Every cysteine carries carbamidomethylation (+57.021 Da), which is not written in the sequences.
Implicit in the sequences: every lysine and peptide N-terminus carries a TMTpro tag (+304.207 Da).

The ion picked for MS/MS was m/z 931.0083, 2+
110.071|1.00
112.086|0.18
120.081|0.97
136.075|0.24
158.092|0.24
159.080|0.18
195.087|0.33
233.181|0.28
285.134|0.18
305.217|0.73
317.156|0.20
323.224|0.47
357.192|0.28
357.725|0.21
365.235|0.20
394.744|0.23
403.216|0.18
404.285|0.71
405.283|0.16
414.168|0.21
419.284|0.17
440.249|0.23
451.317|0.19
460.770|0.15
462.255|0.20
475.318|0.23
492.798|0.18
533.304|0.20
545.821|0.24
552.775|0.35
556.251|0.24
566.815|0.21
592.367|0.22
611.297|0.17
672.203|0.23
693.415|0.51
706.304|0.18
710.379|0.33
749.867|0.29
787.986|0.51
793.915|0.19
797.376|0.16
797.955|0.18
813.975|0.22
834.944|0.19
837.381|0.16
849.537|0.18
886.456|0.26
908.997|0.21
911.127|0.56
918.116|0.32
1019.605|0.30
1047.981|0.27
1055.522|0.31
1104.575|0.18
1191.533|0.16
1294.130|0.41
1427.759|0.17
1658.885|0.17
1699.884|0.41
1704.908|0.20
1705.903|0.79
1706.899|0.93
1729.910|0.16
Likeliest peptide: VSTTLNVAQAYYAR
Estimated probability: 90%
Other possibilities: none found
Modified residues: only the fixed ones; Elemental formula: C77[13C]7H134N20[15N]2O25; Theoretical neutral mass: 1860.0066 Da; Precursor mass error: -2.4 ppm; Share of listed intensity explained: 18%; Cleavages seen: 5 of 13; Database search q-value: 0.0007; From protein: Unconventional myosin-Ib (MYO1B, O43795); Location: 336-349; Observed mass: 1860.002 Da
Ions assigned:
110.071|1.00 [?]
112.086|0.18 [imm(R-NH3)]
120.081|0.97 [?]
136.075|0.24 [imm(Y)]
158.092|0.24 [y1-NH3]
159.080|0.18 [?]
195.087|0.33 [?]
233.181|0.28 [?]
285.134|0.18 [?]
305.217|0.73 [cleaved tag]
317.156|0.20 [?]
323.224|0.47 [?]
357.192|0.28 [?]
357.725|0.21 [?]
365.235|0.20 [?]
394.744|0.23 [?]
403.216|0.18 [?]
404.285|0.71 [b1]
405.283|0.16 [?]
414.168|0.21 [?]
419.284|0.17 [?]
440.249|0.23 [?]
451.317|0.19 [?]
460.770|0.15 [?]
462.255|0.20 [?]
475.318|0.23 [?]
492.798|0.18 [?]
533.304|0.20 [?]
545.821|0.24 [?]
552.775|0.35 [?]
556.251|0.24 [?]
566.815|0.21 [?]
592.367|0.22 [b3]
611.297|0.17 [?]
672.203|0.23 [?]
693.415|0.51 [b4]
706.304|0.18 [?]
710.379|0.33 [?]
749.867|0.29 [?]
787.986|0.51 [?]
793.915|0.19 [?]
797.376|0.16 [?]
797.955|0.18 [?]
813.975|0.22 [?]
834.944|0.19 [?]
837.381|0.16 [?]
849.537|0.18 [?]
886.456|0.26 [?]
908.997|0.21 [?]
911.127|0.56 [?]
918.116|0.32 [?]
1019.605|0.30 [b7]
1047.981|0.27 [?]
1055.522|0.31 [y9]
1104.575|0.18 [?]
1191.533|0.16 [?]
1294.130|0.41 [?]
1427.759|0.17 [?]
1658.885|0.17 [?]
1699.884|0.41 [?]
1704.908|0.20 [?]
1705.903|0.79 [?]
1706.899|0.93 [?]
1729.910|0.16 [?]

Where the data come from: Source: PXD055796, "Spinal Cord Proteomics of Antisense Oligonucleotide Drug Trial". Sample source (organism): Homo sapiens. The sample: run type: fraction series; material: spinal cord tissue; extract: high-pH reversed-phase peptide fraction; fraction: 06. The proteins had been digested by trypsin. Instrument = Orbitrap Astral; fragmentation = HCD.